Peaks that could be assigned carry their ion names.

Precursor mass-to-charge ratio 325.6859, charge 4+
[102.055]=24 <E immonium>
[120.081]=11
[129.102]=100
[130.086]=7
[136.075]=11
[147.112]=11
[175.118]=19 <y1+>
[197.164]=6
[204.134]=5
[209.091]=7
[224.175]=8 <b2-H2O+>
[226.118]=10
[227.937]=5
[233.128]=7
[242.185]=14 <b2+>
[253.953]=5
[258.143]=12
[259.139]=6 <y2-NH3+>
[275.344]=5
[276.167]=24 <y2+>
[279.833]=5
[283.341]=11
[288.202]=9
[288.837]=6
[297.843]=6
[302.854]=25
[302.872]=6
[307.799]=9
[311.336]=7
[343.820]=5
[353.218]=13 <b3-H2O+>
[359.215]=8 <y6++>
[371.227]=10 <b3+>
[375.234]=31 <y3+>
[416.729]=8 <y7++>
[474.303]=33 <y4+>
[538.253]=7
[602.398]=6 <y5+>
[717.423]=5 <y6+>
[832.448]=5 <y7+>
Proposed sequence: KLEPN(deam)DKVVTR, probability 99%
PTMs: deamidation on N5; Molecular formula: C56H98N16O19; Error: -3.8 ppm; Matched intensity: 42%; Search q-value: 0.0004; Observed mass: 1298.714 Da; Order taken from the database: K1-L2

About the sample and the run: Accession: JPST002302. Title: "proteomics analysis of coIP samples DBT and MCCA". Sample from Mus musculus. Co-immunoprecipitation proteomics from mouse hearts to examine interaction partners of BCKDH complex component DBT and of MCCA in wild type versus mitolnc-deficient mice. Specific antibody pull-downs are compared with IgG control pull-downs, with three biological replicates per group, each analysed as several runs. Experimental condition: genotype: wild type; treatment: IgG control pull-down. The enzyme used for digestion was trypsin. Measured on Q Exactive (HCD).